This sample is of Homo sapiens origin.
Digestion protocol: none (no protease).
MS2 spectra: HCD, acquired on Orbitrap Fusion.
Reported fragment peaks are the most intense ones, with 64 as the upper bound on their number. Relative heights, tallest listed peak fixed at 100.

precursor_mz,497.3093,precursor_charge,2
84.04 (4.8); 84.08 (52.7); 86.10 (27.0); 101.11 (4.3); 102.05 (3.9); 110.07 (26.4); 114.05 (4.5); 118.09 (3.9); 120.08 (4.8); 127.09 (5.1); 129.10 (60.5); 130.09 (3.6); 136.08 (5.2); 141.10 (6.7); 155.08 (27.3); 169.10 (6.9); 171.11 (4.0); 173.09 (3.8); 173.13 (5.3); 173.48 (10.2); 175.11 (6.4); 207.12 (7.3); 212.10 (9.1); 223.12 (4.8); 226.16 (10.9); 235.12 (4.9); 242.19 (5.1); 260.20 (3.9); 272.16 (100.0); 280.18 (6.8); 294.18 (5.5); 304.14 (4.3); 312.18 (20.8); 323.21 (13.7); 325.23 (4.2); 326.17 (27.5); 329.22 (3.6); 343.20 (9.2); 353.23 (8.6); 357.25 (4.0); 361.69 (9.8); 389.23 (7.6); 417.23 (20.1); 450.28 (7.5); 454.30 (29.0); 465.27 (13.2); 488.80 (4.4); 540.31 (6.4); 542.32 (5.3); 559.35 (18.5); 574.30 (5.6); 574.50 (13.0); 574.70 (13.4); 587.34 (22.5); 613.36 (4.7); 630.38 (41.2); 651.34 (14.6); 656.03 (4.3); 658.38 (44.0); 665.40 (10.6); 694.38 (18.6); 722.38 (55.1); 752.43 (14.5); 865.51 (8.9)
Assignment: KLSPNPPKL (prob. 0.90)
Modifications: none
Molecular formula: C46H80N12O12
Calculated monoisotopic mass: 992.6019 Da
Share of listed intensity explained: 19%
Cleavages seen: 6 of 8
Species: Homo sapiens
Neutral mass: 992.604 Da
Annotated peaks: imm. K-17 = 84.08 | imm. L/I = 86.10 | a1 = 101.11 | b2 = 242.19 | y2 = 260.20 | b3 = 329.22 | y3 = 357.25 | y4 = 454.30 | precursor-17^2 = 488.80 | b5 = 540.31 | y6 = 665.40 | y7 = 752.43 | y8 = 865.51